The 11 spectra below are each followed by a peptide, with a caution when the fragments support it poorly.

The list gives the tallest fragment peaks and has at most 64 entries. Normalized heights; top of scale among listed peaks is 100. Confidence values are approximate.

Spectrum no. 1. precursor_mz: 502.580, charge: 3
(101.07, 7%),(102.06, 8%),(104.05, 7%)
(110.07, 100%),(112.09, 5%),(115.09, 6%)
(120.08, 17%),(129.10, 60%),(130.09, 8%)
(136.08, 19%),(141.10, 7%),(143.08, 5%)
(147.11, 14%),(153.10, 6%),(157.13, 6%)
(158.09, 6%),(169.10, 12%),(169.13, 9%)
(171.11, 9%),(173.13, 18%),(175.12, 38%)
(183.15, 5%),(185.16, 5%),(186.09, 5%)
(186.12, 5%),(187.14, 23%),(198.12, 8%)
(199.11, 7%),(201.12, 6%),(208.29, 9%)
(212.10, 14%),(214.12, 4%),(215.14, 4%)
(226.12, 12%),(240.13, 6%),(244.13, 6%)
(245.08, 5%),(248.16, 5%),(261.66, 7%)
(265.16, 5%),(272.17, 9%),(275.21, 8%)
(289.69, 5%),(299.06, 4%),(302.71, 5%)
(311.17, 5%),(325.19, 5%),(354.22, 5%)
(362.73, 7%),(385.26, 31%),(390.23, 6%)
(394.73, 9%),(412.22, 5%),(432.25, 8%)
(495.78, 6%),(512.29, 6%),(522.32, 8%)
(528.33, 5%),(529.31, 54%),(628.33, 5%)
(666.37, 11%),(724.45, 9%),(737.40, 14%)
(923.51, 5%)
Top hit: KGS[+79.9663]VMSVGSAHPLR, 85%; else KGSVMS[+79.9663]VGSAHPLR, 10%
Interpreted peaks for the leading candidate:
ion	m/z
y1	175.12
y3	385.26
y4	522.32
y4++	261.66
y7	737.40
y9	923.51
b2	186.12
y1-NH3	158.09
b2-NH3	169.10
b4-H3PO4	354.22
internal SVG-H2O	226.12
internal SVG	244.13
Imm-M	104.05
Imm-H	110.07
Imm-R-NH3	112.09

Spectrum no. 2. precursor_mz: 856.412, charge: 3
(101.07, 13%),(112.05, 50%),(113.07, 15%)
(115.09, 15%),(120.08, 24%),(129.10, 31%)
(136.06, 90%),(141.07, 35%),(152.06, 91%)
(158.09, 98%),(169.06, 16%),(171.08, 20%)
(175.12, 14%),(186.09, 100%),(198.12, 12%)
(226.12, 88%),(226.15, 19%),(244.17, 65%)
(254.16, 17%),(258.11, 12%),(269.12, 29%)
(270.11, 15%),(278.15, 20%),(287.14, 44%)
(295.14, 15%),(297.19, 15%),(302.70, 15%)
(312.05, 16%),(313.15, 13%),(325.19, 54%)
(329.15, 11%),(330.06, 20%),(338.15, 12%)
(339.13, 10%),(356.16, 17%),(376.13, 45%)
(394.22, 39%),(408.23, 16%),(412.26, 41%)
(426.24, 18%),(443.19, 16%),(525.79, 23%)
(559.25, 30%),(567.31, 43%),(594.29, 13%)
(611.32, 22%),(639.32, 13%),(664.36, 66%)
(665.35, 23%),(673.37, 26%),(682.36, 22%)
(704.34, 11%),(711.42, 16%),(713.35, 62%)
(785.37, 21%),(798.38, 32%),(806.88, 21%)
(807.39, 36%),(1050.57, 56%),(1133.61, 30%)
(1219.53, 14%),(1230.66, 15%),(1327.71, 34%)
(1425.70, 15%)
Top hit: NATSSPQVTNAAPPT[+79.9663]PNQGNKPAPK, 90%
Interpreted peaks:
ion	m/z
y2	244.17
y4	412.26
y7	711.42
y10	1050.57
y10++	525.79
y13	1425.70
y13++	713.35
b2	186.09
b3	287.14
b8	785.37
y1-H2O	129.10
y2-H2O	226.15
y3-H2O	297.19
y11-H3PO4	1133.61
y11-H3PO4++	567.31
y12-H3PO4	1230.66
y13-H3PO4	1327.71
y13-H3PO4++	664.36
y13-H2O++	704.34
b2-NH3	169.06
b3-H2O	269.12
b3-NH3	270.11
b4-H2O	356.16
b5-H2O	443.19
a2	158.09
internal PQ-CO	198.12
internal PQ	226.12
internal SPQ-H2O	295.14
internal SPQ	313.15
internal PQV	325.19
internal PPT[+79.9663]	376.13
internal PQVT	426.24
internal PQVTNA	611.32
internal PNQGNK	639.32
Imm-Q	101.07

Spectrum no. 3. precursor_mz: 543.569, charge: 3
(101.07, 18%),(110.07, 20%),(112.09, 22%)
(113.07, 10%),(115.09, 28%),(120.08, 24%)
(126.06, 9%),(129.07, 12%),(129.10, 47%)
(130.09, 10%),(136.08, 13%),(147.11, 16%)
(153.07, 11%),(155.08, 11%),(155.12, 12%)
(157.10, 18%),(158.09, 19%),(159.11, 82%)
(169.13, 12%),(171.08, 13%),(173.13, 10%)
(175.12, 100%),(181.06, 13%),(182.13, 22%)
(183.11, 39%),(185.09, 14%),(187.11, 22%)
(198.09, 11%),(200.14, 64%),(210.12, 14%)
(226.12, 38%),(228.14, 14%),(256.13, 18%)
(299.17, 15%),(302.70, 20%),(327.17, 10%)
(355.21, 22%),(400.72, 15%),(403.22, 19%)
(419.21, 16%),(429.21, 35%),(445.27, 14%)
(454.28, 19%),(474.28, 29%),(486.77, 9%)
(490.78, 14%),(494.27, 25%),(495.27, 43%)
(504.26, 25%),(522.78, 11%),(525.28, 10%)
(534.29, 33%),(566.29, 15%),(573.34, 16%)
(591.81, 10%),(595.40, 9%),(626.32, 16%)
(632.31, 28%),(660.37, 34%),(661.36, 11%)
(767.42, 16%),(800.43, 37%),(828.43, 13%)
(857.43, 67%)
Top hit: QS[+79.9663]SDSGRPMAIPM[+15.9949]R, 35%; else QSS[+79.9663]DSGRPMAIPM[+15.9949]R, 30%; else QSS[+79.9663]DSGRPM[+15.9949]AIPMR, 20%
Interpreted peaks for the leading candidate:
ion	m/z
y1	175.12
y3	419.21
y8++	494.27
y9++	522.78
y10++	566.29
y1-NH3	158.09
y2-NH3++	153.07
y3-CH4SO	355.21
y7-CH4SO	767.42
y9-CH4SO++	490.78
y10-CH4SO++	534.29
b2-H3PO4	198.09
a1	101.07
Imm-R-NH3	112.09

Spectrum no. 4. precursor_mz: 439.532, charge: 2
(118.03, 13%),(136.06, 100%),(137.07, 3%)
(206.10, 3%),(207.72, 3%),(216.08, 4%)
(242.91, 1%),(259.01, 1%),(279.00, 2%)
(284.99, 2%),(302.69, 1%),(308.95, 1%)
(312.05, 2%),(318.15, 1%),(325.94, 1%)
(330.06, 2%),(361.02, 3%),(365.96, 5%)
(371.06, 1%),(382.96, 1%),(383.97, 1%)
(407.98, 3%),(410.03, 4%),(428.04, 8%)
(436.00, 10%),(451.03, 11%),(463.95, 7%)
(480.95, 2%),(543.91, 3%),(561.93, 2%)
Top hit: no confident match

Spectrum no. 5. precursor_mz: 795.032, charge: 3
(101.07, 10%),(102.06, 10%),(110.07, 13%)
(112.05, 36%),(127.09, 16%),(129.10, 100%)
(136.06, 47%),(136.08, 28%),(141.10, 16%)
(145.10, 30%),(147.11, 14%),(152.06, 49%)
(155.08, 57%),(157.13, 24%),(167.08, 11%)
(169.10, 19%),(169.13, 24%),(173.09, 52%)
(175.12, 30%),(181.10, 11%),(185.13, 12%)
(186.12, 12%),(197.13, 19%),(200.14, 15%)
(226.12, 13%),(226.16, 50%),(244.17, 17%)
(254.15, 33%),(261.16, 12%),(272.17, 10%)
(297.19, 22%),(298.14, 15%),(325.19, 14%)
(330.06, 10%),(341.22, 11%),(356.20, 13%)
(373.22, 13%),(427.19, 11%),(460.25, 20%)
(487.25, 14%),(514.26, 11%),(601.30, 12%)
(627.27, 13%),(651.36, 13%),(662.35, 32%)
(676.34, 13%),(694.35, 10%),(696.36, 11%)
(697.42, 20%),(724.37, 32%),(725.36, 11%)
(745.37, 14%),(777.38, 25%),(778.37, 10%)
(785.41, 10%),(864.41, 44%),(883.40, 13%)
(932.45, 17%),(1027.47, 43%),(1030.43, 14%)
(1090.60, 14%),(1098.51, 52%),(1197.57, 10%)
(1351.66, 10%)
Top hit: no confident match

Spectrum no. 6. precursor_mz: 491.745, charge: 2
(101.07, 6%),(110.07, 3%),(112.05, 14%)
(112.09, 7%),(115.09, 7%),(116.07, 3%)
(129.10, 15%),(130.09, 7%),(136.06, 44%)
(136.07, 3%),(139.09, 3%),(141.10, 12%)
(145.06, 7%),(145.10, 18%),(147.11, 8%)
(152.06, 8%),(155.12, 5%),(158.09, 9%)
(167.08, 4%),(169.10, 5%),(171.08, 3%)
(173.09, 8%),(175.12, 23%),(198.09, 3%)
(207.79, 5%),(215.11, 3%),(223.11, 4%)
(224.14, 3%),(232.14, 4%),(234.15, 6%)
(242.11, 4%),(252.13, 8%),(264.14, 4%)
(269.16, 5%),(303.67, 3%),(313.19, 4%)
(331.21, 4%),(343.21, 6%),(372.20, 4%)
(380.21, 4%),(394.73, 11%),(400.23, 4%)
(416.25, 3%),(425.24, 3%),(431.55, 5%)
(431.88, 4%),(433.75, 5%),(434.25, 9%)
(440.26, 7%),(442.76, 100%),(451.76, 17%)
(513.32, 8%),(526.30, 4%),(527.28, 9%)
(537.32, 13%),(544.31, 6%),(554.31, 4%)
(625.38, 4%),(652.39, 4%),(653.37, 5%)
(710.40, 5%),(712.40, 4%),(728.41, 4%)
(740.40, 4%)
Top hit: SGARIS[+79.9663]VGR, 95%
Interpreted peaks:
ion	m/z
y1	175.12
y2	232.14
y3	331.21
b2	145.06
b4	372.20
y1-NH3	158.09
y2-NH3	215.11
y4-H3PO4	400.23
y5-H3PO4	513.32
b3-H2O	198.09
b6-H3PO4	554.31
b7-H3PO4	653.37
b8-H3PO4	710.40
parent-H3PO4++	442.76
Imm-R-NH3	112.09

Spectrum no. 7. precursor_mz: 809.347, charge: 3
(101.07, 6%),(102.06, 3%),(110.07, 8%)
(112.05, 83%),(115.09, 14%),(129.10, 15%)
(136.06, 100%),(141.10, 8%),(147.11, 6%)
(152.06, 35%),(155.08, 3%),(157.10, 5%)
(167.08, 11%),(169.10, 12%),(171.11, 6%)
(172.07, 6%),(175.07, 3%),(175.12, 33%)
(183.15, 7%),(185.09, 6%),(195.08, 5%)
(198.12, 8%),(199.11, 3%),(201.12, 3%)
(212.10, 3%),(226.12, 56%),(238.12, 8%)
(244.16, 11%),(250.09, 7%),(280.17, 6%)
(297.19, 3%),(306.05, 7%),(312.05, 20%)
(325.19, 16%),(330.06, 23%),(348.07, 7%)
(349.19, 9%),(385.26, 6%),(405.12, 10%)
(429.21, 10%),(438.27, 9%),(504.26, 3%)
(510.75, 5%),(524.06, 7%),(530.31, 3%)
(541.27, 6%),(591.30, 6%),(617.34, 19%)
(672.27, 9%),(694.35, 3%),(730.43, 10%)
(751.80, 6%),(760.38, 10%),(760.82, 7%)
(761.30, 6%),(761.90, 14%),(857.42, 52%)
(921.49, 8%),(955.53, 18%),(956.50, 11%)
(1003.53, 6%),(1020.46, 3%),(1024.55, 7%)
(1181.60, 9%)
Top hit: none found

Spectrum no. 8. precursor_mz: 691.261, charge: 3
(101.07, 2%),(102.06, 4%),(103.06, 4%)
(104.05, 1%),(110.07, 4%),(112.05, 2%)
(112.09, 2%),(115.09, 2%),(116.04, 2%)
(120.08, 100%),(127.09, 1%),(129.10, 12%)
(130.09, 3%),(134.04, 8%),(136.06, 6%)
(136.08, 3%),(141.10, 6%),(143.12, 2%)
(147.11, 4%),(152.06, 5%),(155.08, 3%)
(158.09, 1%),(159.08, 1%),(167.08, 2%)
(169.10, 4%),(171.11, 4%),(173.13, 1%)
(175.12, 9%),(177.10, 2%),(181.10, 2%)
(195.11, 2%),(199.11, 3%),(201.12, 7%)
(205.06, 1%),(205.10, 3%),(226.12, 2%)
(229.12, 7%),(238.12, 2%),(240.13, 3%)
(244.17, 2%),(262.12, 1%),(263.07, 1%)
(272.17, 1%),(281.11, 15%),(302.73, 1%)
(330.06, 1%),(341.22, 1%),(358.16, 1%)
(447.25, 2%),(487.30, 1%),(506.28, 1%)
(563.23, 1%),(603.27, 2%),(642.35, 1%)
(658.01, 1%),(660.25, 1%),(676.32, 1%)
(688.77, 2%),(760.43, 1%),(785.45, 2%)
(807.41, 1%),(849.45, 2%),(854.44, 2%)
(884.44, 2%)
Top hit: none found

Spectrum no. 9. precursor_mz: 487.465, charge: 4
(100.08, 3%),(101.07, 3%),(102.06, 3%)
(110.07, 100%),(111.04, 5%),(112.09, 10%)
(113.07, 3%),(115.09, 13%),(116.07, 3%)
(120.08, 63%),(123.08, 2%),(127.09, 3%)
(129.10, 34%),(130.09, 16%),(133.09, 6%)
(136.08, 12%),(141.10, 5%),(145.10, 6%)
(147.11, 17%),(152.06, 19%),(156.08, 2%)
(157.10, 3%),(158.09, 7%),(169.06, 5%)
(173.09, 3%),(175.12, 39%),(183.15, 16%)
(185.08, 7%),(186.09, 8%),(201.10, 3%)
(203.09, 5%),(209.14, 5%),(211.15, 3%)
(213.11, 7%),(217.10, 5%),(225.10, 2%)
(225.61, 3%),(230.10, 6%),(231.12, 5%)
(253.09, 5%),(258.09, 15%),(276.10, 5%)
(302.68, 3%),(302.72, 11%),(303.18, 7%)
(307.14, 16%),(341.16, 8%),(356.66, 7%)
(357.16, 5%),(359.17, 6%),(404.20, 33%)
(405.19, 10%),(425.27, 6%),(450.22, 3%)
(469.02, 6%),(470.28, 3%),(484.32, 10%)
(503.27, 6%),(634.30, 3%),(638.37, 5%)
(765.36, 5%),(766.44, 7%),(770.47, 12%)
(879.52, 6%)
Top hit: not identified

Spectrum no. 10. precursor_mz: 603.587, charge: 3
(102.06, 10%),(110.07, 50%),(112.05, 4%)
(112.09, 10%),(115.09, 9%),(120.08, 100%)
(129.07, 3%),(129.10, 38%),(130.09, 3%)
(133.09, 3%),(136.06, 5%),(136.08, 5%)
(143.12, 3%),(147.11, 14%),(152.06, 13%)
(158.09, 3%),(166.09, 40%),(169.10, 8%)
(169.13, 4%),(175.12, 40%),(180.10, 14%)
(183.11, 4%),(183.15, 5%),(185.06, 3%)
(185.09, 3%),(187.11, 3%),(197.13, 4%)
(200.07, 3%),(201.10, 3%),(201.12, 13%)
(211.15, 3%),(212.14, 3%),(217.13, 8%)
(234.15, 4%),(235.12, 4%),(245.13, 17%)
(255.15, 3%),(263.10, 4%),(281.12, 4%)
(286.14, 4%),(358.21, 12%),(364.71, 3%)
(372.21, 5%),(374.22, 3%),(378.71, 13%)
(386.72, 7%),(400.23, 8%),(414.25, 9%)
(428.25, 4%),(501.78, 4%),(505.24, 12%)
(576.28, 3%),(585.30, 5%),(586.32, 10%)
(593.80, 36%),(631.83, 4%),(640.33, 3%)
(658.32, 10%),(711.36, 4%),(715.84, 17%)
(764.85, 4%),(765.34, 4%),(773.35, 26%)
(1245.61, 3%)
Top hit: not identified

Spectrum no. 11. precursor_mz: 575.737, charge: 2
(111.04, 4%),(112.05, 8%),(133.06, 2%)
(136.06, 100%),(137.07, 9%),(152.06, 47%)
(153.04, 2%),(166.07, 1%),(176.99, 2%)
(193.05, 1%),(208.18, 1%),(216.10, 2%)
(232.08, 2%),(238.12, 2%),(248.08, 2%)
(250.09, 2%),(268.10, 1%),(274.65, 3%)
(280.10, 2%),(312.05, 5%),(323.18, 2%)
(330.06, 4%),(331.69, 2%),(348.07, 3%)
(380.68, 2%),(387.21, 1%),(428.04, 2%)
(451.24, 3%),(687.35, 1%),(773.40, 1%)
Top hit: unidentified

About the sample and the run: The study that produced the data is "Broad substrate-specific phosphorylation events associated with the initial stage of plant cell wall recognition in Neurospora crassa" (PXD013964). Sample origin: Neurospora crassa. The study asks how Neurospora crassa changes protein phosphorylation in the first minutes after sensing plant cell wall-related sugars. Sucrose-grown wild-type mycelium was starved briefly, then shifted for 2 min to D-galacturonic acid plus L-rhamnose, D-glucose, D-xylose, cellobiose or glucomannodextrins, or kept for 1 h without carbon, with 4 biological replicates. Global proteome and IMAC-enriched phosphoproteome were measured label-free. Digestion of the proteins employed trypsin. Spectra from Q Exactive.